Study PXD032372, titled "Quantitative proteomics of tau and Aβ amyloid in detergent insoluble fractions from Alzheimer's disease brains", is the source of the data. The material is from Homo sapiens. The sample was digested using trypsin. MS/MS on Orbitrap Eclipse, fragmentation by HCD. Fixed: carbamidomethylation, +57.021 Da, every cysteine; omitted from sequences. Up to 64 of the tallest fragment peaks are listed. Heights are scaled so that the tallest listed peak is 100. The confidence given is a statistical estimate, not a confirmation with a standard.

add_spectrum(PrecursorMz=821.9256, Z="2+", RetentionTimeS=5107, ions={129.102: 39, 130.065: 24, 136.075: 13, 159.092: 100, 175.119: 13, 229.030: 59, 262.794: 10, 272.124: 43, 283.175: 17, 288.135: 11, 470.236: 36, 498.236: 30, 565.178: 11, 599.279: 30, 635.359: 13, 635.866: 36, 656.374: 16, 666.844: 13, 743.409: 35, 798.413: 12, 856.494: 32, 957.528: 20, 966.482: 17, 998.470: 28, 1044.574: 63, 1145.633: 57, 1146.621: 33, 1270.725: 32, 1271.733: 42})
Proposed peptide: [-17.0265]-QSIWTSTISSHLATK
Probability correct: 0.90
Next best: none in contention
Modifications: cyclisation to pyroglutamate on the N-terminus; Chemical formula: C73H115N19O24; Calculated mass: 1641.8362 Da; Share of listed intensity explained: 47%; Protein's organism: Homo sapiens
Explained peaks: immonium W = 159.092; y10 = 1044.574; y11 = 1145.633; y1-H2O = 129.102; y7 = 743.409; y8 = 856.494; b5 = 599.279; b4 = 498.236; y6 = 656.374; internal WT = 288.135